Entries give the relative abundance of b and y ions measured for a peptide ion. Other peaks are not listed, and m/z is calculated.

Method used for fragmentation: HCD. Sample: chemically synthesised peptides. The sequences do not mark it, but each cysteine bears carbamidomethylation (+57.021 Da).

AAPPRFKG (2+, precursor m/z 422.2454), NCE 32
143.081:16 <b2>; 204.134:1 <y2>; 254.156:3 <y4(2+)>; 302.682:4 <y5(2+)>; 351.203:100 <y3>; 386.727:2 <y7(2+)>; 507.304:7 <y4>; 604.357:98 <y5>; 701.409:76 <y6>; 772.446:2 <y7>

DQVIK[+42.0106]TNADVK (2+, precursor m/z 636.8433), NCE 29
147.113:5 <y1>; 244.093:100 <b2>; 246.181:9 <y2>; 343.161:48 <b3>; 361.208:4 <y3>; 409.224:3 <y7(2+)>; 432.245:4 <y4>; 456.245:7 <b4>; 465.766:10 <y8(2+)>; 515.301:9 <y9(2+)>
546.288:8 <y5>; 626.351:3 <b5>; 647.336:34 <y6>; 817.441:57 <y7>; 930.525:62 <y8>; 1029.594:31 <y9>

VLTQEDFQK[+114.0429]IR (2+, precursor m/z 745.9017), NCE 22
175.119:17 <y1>; 213.160:17 <b2>; 288.203:10 <y2>; 314.207:8 <b3>; 442.266:3 <b4>; 530.341:13 <y3>; 571.309:8 <b5>; 589.302:9 <y8(2+)>; 639.826:100 <y9(2+)>; 658.399:8 <y4>
686.336:6 <b6>; 696.367:15 <y10(2+)>; 805.468:11 <y5>; 833.404:3 <b7>; 920.495:28 <y6>; 961.463:5 <b8>; 1049.537:30 <y7>; 1177.596:15 <y8>; 1203.600:8 <b9>; 1278.644:20 <y9>
1316.684:9 <b10>